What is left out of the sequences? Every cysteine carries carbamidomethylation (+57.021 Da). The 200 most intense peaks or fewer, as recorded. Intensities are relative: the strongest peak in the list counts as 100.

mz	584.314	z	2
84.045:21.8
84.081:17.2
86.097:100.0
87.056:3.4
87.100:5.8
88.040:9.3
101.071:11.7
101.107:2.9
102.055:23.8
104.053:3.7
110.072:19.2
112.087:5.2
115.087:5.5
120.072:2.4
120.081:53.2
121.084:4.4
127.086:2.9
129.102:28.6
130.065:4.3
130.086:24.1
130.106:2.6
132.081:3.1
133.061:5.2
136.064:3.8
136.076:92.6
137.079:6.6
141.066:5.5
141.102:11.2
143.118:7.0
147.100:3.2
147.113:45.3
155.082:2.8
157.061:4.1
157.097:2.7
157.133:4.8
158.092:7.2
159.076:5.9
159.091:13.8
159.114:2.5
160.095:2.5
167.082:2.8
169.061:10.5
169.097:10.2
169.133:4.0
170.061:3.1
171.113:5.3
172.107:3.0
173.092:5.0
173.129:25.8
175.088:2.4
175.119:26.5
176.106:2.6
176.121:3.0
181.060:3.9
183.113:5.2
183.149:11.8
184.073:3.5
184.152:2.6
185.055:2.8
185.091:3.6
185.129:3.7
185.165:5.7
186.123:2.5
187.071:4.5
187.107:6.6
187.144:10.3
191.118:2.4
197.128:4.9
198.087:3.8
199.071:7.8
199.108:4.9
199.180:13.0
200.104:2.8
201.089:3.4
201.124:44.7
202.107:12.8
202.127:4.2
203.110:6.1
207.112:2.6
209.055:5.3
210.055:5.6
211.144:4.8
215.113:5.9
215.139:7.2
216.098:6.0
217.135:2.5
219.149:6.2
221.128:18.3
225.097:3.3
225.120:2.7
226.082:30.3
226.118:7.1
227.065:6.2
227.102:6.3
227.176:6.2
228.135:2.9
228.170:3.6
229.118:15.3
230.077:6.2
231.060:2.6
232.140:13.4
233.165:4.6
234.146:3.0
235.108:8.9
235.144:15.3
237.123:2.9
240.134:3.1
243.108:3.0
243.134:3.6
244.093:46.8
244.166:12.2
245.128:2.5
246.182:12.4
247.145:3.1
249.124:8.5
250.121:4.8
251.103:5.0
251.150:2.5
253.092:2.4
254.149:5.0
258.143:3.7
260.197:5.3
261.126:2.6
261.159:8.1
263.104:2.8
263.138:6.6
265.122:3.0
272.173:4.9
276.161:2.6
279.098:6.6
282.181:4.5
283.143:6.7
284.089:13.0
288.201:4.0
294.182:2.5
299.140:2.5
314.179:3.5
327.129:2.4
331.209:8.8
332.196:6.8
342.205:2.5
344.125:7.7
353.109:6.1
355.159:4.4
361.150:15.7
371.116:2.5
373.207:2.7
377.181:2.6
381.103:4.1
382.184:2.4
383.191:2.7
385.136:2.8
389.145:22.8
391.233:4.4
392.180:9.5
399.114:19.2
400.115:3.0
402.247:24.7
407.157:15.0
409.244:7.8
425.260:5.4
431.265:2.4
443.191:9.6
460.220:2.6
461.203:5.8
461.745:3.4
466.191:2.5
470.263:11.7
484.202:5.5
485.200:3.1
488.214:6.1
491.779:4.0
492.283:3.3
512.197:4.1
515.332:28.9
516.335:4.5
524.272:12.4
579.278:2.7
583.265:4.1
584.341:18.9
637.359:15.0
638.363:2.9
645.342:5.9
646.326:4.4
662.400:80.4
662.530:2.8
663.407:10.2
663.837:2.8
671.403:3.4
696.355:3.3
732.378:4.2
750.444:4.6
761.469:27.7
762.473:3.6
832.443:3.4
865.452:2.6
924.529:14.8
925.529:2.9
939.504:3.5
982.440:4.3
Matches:
* ENYVFLAVGR	99%
PTMs: none | Chemical formula: C54H82N14O15 | Monoisotopic mass: 1166.6084 Da | Share of listed intensity explained: 46% | Bonds covered: 8 of 9 | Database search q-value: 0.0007 | Source protein: ATP-dependent RNA helicase laf-1 (laf-1, D0PV95) | Species: Caenorhabditis elegans | Precursor neutral mass: 1166.613 Da | Order taken from the database: E1-N2
Fragment assignments:
- 175.119: y1
- 232.140: y2
- 331.209: y3
- 402.247: y4
- 515.332: y5
- 662.400: y6
- 761.469: y7
- 924.529: y8
- 244.093: b2
- 407.157: b3
- 158.092: y1-NH3
- 215.113: y2-NH3
- 314.179: y3-NH3
- 226.082: b2-H2O
- 227.065: b2-NH3
- 389.145: b3-H2O
- 488.214: b4-H2O
- 102.055: a1
- 216.098: a2
- 129.102: VG-CO internal
- 143.118: AV-CO internal
- 157.097: VG internal
- 157.133: LA-CO internal
- 171.113: AV internal
- 185.129: LA internal
- 219.149: VF-CO internal
- 228.135: AVG internal
- 233.165: FL-CO internal
- 235.144: YV-CO internal
- 247.145: VF internal
- 261.159: FL internal
- 263.138: YV internal
- 332.196: FLA internal
- 377.181: NYV internal
- 431.265: VFLA internal
- 84.045: E-H2O immonium
- 86.097: L/I immonium
- 87.056: N immonium
- 112.087: R-NH3 immonium
- 120.081: F immonium
- 136.076: Y immonium
- 87.100: L/I immonium isotope
- 121.084: F immonium isotope
- 130.106: VG-CO internal isotope
- 137.079: Y immonium isotope
- 176.121: y1 isotope
- 516.335: y5 isotope
- 663.407: y6 isotope
- 762.473: y7 isotope
- 925.529: y8 isotope

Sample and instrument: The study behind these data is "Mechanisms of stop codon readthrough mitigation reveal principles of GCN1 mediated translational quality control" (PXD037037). The study covers Caenorhabditis elegans and Homo sapiens. Proteins were digested with trypsin. Acquired on Q Exactive HF with HCD.